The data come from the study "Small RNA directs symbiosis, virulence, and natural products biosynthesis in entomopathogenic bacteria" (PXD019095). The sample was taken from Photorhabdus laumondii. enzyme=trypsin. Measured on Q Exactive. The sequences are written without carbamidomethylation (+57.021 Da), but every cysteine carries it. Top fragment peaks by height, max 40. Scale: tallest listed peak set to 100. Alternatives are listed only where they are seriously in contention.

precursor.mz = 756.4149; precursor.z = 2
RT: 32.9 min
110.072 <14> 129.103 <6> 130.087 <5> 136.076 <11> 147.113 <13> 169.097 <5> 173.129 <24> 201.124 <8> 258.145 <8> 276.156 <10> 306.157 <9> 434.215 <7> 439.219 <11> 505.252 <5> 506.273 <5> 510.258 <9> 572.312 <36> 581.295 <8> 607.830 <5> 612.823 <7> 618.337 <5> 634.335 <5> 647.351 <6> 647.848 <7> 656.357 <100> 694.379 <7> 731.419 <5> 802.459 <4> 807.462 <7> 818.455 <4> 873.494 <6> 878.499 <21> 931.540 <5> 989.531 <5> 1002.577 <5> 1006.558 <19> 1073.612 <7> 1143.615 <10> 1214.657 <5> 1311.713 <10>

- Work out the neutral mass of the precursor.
  Multiplying (m/z − 1.00728) by 2 gives a neutral mass of 1510.815 Da.

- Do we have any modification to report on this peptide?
  No.

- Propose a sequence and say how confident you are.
  SLPAHQALLAAYEK
Match probability: 99%

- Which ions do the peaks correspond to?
  imm(H): 110.07
y1-H2O: 129.10
y1-NH3: 130.09
imm(Y): 136.08
y1: 147.11
PA internal: 169.10
a2: 173.13
b2: 201.12
y2-H2O: 258.15
y2: 276.16
PAH internal: 306.16
PAHQ internal: 434.22
y3: 439.22
PAHQA internal: 505.25
b5: 506.27
y4: 510.26
y10^2: 572.31
y5: 581.30
y11^2: 607.83
PAHQAL internal: 618.34
b6: 634.34
y12-H2O^2: 647.35
y12-NH3^2: 647.85
y12^2: 656.36
y6: 694.38
y7: 807.46
b8: 818.46
y8: 878.50
b9: 931.54
y9-NH3: 989.53
b10: 1002.58
y9: 1006.56
b11: 1073.61
y10: 1143.62
y11: 1214.66
y12: 1311.71

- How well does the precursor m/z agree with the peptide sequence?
  theoretical_mz=756.4145; error=+0.6 ppm.

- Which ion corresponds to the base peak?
  Ion: y12^2. m/z: 656.357. Corresponds to the last 12 residues (PAHQALLAAYEK), charge 2+.

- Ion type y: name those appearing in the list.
  y1, y2, y3, y4, y5, y6, y7, y8, y9, y10, y11 and y12.

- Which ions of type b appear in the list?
  b2, b5, b6, b8, b9, b10 and b11.